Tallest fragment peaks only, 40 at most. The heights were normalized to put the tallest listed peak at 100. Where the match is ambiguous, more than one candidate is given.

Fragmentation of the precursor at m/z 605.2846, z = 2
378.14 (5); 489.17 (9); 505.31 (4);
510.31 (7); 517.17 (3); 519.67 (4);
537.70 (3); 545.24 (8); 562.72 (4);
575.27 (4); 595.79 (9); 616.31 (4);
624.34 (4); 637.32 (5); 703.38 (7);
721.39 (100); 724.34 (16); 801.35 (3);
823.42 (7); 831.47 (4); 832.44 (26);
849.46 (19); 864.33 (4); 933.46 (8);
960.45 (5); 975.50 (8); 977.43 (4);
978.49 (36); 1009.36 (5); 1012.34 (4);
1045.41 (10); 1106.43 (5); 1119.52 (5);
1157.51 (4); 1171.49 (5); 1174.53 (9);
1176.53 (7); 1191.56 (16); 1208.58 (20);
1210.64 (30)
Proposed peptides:
1. GC[Propionamide]EQPNYISK (prob. 0.40)
Neutral mass: 1208.555 Da
Fragment ions: 624.34 y5; 721.39 y6; 978.49 y8; 489.17 b4; 703.38 y6-H2O; 832.44 y7-NH3

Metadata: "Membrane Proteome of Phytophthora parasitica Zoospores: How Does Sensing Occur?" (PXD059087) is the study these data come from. The biological source of the sample is Phytophthora nicotianae. Recorded for this sample: material: zoospore flagella membrane fraction; time: zoospore stage; medium: V8 liquid medium, then 2% water agar for 7 days, zoospores released in water; extract: membrane-enriched (Mem-PER), SDS-PAGE gel band in-gel tryptic digest. The sample was digested using trypsin. Instrument: timsTOF Pro.